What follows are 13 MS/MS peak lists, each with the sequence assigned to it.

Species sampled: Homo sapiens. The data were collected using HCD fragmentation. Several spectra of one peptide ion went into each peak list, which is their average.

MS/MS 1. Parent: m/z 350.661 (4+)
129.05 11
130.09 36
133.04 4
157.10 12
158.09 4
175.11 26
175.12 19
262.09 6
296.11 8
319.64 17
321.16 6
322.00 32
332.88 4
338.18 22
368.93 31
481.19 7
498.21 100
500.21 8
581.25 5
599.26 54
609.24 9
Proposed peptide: VC[+57.0215]AAGRGETC[+57.0215]YR 90%
Fragment ions: 175.12 (y1), 338.18 (y2), 498.21 (y3), 599.26 (y4), 158.09 (y1-NH3), 321.16 (y2-NH3), 481.19 (y3-NH3), 581.25 (y4-H2O), 262.09 (internal TC[+57.0215]), 133.04 (imm(C(cam)))

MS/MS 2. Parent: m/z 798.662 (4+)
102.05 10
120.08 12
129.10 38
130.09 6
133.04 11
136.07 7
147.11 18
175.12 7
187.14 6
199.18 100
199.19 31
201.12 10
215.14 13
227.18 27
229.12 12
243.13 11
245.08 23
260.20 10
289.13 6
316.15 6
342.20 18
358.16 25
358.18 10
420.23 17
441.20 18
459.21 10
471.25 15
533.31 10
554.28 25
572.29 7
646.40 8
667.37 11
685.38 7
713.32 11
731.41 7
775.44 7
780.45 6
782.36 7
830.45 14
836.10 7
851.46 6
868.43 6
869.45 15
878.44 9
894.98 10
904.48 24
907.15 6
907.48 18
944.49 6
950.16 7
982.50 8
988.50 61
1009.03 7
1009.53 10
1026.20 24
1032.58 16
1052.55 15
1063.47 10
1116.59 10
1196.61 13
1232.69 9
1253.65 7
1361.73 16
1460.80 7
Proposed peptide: ILDELTLC[+57.0215]KADLEAQVESLKEELMC[+57.0215]LK 90%
Fragment ions: 147.11 (y1), 260.20 (y2), 420.23 (y3), 227.18 (b2), 342.20 (b3), 471.25 (b4), 685.38 (b6), 129.10 (y1-H2O), 130.09 (y1-NH3), 667.37 (b6-H2O), 780.45 (b7-H2O), 199.18 (a2), 316.15 (internal VES), 358.16 (internal LDE), 459.21 (internal DELT), 102.05 (imm(E)), 133.04 (imm(C(cam)))

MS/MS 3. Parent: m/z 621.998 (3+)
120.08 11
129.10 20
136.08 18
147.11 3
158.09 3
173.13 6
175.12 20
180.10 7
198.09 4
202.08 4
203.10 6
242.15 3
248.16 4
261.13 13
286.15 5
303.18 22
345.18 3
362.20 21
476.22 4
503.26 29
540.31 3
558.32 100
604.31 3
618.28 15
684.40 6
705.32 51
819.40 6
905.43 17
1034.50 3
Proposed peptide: REKIHIPERSDEAQR 90%
Fragment ions: 175.12 (y1), 303.18 (y2), 503.26 (y4), 618.28 (y5), 705.32 (y6), 286.15 (b2), 158.09 (y1-NH3)

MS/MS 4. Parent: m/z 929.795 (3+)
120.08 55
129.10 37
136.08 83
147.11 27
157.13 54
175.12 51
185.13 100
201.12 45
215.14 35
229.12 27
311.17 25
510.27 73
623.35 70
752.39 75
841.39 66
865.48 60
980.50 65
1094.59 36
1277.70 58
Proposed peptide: QLC[+57.0215]EYQELM[+15.9949]NAKLGLDIEIATYR 90%
Fragment ions: 175.12 (y1), 510.27 (y4), 623.35 (y5), 752.39 (y6), 865.48 (y7), 980.50 (y8), 157.13 (internal IA-CO), 185.13 (internal IA), 201.12 (internal LD-CO), 229.12 (internal LD), 136.08 (imm(Y))

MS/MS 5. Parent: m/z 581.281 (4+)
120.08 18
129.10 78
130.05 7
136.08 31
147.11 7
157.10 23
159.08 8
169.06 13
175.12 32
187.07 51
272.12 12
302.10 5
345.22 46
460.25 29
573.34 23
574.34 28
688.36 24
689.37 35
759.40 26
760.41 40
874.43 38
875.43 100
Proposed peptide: QEPYTLPQGFTWDALDLGDR 90%
Fragment ions: 175.12 (y1), 460.25 (y4), 688.36 (y6), 759.40 (y7), 874.43 (y8), 120.08 (imm(F)), 136.08 (imm(Y))

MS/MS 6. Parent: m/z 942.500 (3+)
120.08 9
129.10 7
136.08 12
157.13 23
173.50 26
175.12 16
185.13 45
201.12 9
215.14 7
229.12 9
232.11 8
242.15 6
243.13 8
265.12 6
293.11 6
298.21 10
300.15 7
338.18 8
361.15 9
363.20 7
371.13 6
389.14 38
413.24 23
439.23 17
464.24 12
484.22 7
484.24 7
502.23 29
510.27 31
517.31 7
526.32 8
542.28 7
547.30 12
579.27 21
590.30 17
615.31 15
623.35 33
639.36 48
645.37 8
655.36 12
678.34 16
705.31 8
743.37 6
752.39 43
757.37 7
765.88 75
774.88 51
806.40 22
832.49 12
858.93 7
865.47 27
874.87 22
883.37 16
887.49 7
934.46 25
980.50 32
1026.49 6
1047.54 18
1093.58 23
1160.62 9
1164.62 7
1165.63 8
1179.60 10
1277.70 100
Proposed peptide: QLREYQELM[+15.9949]NVKLALDIEIATYR 99%
Fragment ions: 175.12 (y1), 338.18 (y2), 439.23 (y3), 510.27 (y4), 623.35 (y5), 752.39 (y6), 865.47 (y7), 980.50 (y8), 1093.58 (y9), 547.30 (y9(2+)), 1164.62 (y10), 1277.70 (y11), 639.36 (y11(2+)), 242.15 (b2), 157.13 (internal LA-CO), 185.13 (internal LA), 201.12 (internal LD-CO), 215.14 (internal EL-CO), 229.12 (internal LD), 243.13 (internal EL), 265.12 (internal TY), 293.11 (internal EY), 298.21 (internal LAL), 300.15 (internal ALD), 361.15 (internal M[+15.9949]NV), 413.24 (internal LALD), 136.08 (imm(Y)), 1165.63 (y10 iso1)

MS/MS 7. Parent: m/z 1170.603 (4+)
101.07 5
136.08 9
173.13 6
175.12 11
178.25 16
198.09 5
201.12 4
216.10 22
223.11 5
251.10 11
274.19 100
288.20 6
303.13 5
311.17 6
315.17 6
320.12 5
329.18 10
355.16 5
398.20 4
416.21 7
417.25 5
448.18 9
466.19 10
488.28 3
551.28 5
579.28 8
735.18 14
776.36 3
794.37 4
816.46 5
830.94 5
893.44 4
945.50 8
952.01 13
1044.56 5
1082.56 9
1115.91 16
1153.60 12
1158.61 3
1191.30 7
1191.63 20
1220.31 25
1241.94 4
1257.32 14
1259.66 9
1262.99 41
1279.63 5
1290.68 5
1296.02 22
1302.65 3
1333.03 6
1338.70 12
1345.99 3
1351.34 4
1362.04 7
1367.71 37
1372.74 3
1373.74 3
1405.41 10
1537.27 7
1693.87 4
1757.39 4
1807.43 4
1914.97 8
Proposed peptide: YSSQLSQVQSLITNVESQLAEIRSDLERQNQEYQVLLDVR 90%
Fragment ions: 175.12 (y1), 274.19 (y2), 830.94 (y13(2+)), 952.01 (y15(2+)), 1115.91 (y28(3+)), 1153.60 (y29(3+)), 1191.30 (y30(3+)), 1220.31 (y31(3+)), 1262.99 (y32(3+)), 1296.02 (y33(3+)), 1338.70 (y34(3+)), 1367.71 (y35(3+)), 1405.41 (y36(3+)), 251.10 (b2), 466.19 (b4), 579.28 (b5), 794.37 (b7), 893.44 (b8), 320.12 (b3-H2O), 448.18 (b4-H2O), 776.36 (b7-H2O), 223.11 (a2), 551.28 (a5), 173.13 (internal LS-CO), 198.09 (internal SQ-H2O), 201.12 (internal LS), 216.10 (internal SQ), 303.13 (internal SSQ), 311.17 (internal SQL-H2O), 315.17 (internal SQV), 329.18 (internal SQL), 416.21 (internal SSQL), 101.07 (imm(Q)), 136.08 (imm(Y)), 1191.63 (y30(3+) iso1)

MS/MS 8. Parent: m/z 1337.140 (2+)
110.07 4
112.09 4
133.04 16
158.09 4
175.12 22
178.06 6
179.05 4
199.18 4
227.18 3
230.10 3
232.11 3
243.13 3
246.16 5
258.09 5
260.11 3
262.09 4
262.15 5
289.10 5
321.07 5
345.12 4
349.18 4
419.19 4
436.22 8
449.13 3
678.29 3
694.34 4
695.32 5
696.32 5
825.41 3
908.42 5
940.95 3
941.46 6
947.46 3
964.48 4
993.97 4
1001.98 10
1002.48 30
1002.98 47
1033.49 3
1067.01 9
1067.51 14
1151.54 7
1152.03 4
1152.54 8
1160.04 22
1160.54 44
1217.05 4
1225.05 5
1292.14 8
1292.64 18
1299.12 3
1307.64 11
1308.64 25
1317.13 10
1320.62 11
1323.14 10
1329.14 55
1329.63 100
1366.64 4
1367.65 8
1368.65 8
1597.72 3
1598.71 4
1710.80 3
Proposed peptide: LLEGEEHRLC[+57.0215]EGVGSVNVC[+57.0215]VSSSR 90%
Fragment ions: 175.12 (y1), 262.15 (y2), 349.18 (y3), 436.22 (y4), 695.32 (y6), 908.42 (y8), 1151.54 (y11), 1307.64 (y13), 1001.98 (y18(2+)), 227.18 (b2), 964.48 (b8), 1366.64 (b11), 158.09 (y1-NH3), 419.19 (y4-NH3), 678.29 (y6-NH3), 947.46 (b8-NH3), 199.18 (a2), 110.07 (imm(H)), 112.09 (imm(R-NH3)), 133.04 (imm(C(cam))), 1152.54 (y11 iso1)

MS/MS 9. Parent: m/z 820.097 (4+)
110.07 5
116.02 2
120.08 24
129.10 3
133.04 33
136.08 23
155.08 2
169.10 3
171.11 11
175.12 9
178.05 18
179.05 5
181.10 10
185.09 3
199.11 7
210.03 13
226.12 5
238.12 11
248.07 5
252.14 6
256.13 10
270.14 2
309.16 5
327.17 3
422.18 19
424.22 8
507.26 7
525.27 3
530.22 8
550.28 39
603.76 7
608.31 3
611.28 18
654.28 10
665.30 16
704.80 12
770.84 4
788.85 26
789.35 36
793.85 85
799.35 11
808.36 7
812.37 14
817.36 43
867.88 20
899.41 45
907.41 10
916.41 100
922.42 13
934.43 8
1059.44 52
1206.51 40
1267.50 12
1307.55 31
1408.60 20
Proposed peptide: [+42.0106]-M[+15.9949]YC[+57.0215]C[+57.0215]ALRSC[+57.0215]SVPTGPATTFC[+57.0215]SFDKSC[+57.0215]R 99%
Fragment ions: 175.12 (y1), 422.18 (y3), 550.28 (y4), 665.30 (y5), 812.37 (y6), 899.41 (y7), 1059.44 (y8), 530.22 (y8(2+)), 1206.51 (y9), 603.76 (y9(2+)), 1307.55 (y10), 654.28 (y10(2+)), 1408.60 (y11), 704.80 (y11(2+)), 788.85 (y13(2+)), 817.36 (y14(2+)), 867.88 (y15(2+)), 916.41 (y16(2+)), 611.28 (y16(3+)), 922.42 (y24(3+)), 808.36 (y14-H2O(2+)), 907.41 (y16-H2O(2+)), 155.08 (internal GP), 169.10 (internal PA), 171.11 (internal PT-CO), 181.10 (internal PT-H2O), 199.11 (internal PT), 226.12 (internal GPA), 238.12 (internal PTG-H2O), 248.07 (internal SC[+57.0215]), 252.14 (internal PAT-H2O), 256.13 (internal PTG), 270.14 (internal PAT), 327.17 (internal TGPA), 424.22 (internal PTGPA), 525.27 (internal PTGPAT), 120.08 (imm(F)), 133.04 (imm(C(cam))), 136.08 (imm(Y)), 789.35 (y13(2+) iso1)

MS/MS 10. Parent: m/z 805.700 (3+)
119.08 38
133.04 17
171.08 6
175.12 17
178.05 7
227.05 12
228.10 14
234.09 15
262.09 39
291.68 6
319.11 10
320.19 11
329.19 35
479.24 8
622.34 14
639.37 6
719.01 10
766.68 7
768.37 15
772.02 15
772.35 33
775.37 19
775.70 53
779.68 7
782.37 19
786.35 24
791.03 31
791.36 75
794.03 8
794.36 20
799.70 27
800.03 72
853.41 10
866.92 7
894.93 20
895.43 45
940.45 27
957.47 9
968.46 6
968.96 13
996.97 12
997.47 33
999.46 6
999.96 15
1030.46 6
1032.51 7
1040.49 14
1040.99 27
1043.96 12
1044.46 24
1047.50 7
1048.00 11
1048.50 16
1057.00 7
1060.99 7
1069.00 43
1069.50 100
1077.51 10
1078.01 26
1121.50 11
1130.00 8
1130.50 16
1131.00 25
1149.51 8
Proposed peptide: TC[+57.0215]GSGFGGRAFSC[+57.0215]ISAC[+57.0215]GPRPGR 90%
Fragment ions: 175.12 (y1), 329.19 (y3), 291.68 (y5(2+)), 639.37 (y6), 320.19 (y6(2+)), 957.47 (y9), 479.24 (y9(2+)), 768.37 (y14(2+)), 1077.51 (y21(2+)), 772.02 (y22(3+)), 262.09 (b2), 319.11 (b3), 1043.96 (b20(2+)), 622.34 (y6-NH3), 782.37 (y7-NH3), 853.41 (y8-NH3), 940.45 (y9-NH3), 894.93 (y17-NH3(2+)), 968.46 (y18-NH3(2+)), 996.97 (y19-NH3(2+)), 1040.49 (y20-NH3(2+)), 1069.00 (y21-NH3(2+)), 234.09 (a2), 799.70 (parent-H2O(3+)), 800.03 (parent-NH3(3+)), 133.04 (imm(C(cam))), 772.35 (y22(3+) iso1), 1040.99 (y20-NH3(2+) iso1), 1044.46 (b20(2+) iso1), 1069.50 (y21-NH3(2+) iso1)

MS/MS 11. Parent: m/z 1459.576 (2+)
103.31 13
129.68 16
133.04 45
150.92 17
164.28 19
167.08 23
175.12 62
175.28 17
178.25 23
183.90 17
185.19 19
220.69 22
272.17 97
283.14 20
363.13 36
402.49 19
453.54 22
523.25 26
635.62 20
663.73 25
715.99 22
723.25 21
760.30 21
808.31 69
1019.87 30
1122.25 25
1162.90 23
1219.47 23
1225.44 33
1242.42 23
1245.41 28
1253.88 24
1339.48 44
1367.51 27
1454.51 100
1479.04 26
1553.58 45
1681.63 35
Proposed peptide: VSSPSTC[+57.0215]TGSSWQVDNC[+57.0215]QESC[+57.0215]C[+57.0215]EPR 90%
Fragment ions: 175.12 (y1), 272.17 (y2), 808.31 (y6), 1225.44 (y9), 1339.48 (y10), 1454.51 (y11), 1553.58 (y12), 1681.63 (y13), 363.13 (internal TC[+57.0215]T), 133.04 (imm(C(cam)))

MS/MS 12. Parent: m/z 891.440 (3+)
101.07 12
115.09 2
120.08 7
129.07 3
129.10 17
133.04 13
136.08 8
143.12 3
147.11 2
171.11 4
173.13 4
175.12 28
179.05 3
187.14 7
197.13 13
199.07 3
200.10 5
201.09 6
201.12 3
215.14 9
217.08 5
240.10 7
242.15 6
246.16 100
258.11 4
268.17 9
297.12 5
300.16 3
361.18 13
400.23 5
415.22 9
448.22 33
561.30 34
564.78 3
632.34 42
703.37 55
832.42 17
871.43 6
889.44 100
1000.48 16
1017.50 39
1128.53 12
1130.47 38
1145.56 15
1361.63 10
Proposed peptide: C[+57.0215]QRAKLEAAVAEAEQQGEAALSDAR 90%
Fragment ions: 175.12 (y1), 246.16 (y2), 361.18 (y3), 448.22 (y4), 561.30 (y5), 632.34 (y6), 703.37 (y7), 832.42 (y8), 889.44 (y9), 1017.50 (y10), 1145.56 (y11), 871.43 (y9-H2O), 1000.48 (y10-NH3), 1128.53 (y11-NH3), 133.04 (a1), 143.12 (internal AV-CO), 171.11 (internal AV), 173.13 (internal LS-CO), 201.09 (internal EA), 201.12 (internal LS), 240.10 (internal EQ-H2O), 242.15 (internal AAV), 258.11 (internal EQ), 300.16 (internal VAE), 101.07 (imm(Q))

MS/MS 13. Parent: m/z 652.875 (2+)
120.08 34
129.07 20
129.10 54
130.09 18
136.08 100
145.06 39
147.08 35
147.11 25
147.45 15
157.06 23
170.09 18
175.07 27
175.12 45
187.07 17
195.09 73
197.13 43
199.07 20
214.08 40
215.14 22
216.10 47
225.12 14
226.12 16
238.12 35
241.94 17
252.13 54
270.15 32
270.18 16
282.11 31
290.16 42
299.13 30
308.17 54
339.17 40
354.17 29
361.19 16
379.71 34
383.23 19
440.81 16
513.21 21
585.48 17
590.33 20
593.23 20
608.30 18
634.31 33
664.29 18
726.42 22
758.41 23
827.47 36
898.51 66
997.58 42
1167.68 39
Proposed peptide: HGLVATHTLTVR 99%
Fragment ions: 175.12 (y1), 726.42 (y6), 827.47 (y7), 898.51 (y8), 997.58 (y9), 1167.68 (y11), 195.09 (b2), 308.17 (b3), 290.16 (b6(2+)), 270.18 (internal GLV)